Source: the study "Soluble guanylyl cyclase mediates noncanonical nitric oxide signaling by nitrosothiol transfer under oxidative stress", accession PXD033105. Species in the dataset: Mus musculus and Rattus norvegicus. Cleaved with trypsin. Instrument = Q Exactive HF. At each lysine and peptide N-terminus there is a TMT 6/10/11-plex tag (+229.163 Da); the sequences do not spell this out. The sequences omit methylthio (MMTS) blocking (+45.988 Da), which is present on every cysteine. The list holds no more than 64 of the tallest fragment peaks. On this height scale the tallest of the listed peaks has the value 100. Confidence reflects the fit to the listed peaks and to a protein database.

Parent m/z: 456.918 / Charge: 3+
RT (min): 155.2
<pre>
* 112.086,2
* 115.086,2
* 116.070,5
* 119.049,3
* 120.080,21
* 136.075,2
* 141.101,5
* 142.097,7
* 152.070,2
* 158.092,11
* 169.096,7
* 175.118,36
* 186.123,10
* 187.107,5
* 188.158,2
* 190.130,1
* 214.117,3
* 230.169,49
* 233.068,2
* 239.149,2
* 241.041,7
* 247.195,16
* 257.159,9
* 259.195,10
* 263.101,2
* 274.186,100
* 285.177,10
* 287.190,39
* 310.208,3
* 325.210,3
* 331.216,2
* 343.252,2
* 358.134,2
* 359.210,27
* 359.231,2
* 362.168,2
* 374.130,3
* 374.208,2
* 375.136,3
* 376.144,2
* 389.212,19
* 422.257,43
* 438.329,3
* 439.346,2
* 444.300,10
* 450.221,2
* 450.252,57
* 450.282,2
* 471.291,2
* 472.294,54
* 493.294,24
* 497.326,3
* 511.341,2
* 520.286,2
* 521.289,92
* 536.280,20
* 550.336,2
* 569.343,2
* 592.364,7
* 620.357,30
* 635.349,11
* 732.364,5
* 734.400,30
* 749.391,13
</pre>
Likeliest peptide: GYAVNVFDVR
Match confidence: 0.99
Calculated mass: 1367.7400 Da
Explained intensity: 76%
Bonds covered: 9 of 9
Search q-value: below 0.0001
Residues whose order the peaks leave open: none
Interpreted peaks: 175.118: y1, 274.186: y2, 389.212: y3, 536.280: y4, 635.349: y5, 749.391: y6, 287.190: b1, 450.252: b2, 521.289: b3, 620.357: b4, 734.400: b5, 158.092: y1-17, 257.159: y2-17, 732.364: y6-17, 259.195: a1, 422.257: a2, 493.294: a3, 592.364: a4, 186.123: int(VN-28), 214.117: int(VN), 263.101: int(FD), 362.168: int(VFD), 112.086: imm(R-17), 120.080: imm(F), 136.075: imm(Y), 230.169: whole tag